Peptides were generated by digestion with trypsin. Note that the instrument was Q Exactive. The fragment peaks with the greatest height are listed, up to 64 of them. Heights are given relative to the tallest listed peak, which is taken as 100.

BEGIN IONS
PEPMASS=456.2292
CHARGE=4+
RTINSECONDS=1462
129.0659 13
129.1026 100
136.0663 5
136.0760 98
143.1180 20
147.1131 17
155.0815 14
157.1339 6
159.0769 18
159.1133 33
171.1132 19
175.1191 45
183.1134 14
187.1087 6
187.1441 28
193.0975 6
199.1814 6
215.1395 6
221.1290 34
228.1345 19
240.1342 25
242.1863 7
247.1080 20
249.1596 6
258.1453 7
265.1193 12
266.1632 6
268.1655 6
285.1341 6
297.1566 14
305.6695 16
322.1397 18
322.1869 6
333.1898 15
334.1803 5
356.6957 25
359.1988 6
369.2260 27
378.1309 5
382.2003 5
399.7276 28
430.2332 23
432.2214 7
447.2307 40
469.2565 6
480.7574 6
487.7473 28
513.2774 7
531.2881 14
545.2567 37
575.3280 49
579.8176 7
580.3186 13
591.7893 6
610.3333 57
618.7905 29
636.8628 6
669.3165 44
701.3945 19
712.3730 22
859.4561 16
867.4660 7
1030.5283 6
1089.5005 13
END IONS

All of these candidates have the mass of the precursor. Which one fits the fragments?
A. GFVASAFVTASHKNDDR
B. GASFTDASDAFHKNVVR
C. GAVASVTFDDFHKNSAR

GAVASVTFDDFHKNSAR, choice C. The counts of b and y ions that match are 1 for A, 2 for B and 14 for C.

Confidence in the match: very strong
Identified fragments:
ion	m/z
y5	575.3280
y1	175.1191
y11(2+)	669.3165
y4	447.2307
y9(2+)	545.2567
y10(2+)	618.7905
y8(2+)	487.7473
y6(2+)	356.6957
int. VAS-18	240.1342
y7(2+)	430.2332
b3	228.1345
y7	859.4561
y3	333.1898
y9	1089.5005
b2	129.0659
int. VAS	258.1453
int. FDD	378.1309